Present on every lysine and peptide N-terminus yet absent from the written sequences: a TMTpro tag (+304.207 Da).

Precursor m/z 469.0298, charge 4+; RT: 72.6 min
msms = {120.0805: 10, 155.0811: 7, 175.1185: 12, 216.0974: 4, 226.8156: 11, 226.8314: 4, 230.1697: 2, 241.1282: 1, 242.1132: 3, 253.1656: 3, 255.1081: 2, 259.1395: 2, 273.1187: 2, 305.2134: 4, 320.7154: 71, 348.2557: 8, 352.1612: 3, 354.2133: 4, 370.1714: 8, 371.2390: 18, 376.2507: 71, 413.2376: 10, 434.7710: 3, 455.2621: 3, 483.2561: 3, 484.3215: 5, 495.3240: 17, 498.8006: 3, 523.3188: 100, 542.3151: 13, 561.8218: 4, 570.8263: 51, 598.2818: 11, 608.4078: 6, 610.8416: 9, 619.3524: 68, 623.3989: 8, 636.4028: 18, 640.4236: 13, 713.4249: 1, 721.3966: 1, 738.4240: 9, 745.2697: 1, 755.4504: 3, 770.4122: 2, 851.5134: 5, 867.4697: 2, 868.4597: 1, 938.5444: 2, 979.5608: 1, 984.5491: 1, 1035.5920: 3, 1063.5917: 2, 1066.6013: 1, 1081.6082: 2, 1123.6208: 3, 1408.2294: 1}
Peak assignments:
175.1185: y1
371.2390: y3
640.4236: y5
320.7154: y5^2+
755.4504: y6
434.7710: y7^2+
498.8006: y8^2+
542.3151: y9^2+
570.8263: y10^2+
619.3524: y11^2+
413.2376: y11^3+
376.2507: b1
523.3188: b2
636.4028: b3
354.2133: y3-17
623.3989: y5-17
738.4240: y6-17
851.5134: y7-17
979.5608: y8-17
1066.6013: y9-17
1123.6208: y10-17
561.8218: y10-18^2+
610.8416: y11-17^2+
348.2557: a1
495.3240: a2
608.4078: a3
155.0811: internal-PG
216.0974: internal-SQ
242.1132: internal-PGS
255.1081: internal-GSQ-18
273.1187: internal-GSQ
370.1714: internal-PGSQ
483.2561: internal-PGSQI
598.2818: internal-PGSQID
120.0805: imm F
305.2134: whole tag
First choice: AFLPGSQIDLRPVR [confident, 99%]
PTMs: only the fixed ones | Intensity explained: 92% | Cleavages seen: 11 of 13 | Protein: Small ribosomal subunit protein bS1 (rpsA, Q6MP05) | Residues: 162-175 | Precursor neutral mass: 1872.090 Da

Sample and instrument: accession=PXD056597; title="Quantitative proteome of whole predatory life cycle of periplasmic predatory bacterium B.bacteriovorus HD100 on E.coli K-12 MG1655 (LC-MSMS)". Organism: Bdellovibrio bacteriovorus HD100. Experimental condition: strain: HD100 and K-12 MG1655; material: cell pellet; genotype: wild type; medium: Ca/HEPES buffer. Digestion: trypsin. MS/MS acquired on Orbitrap Fusion Lumos.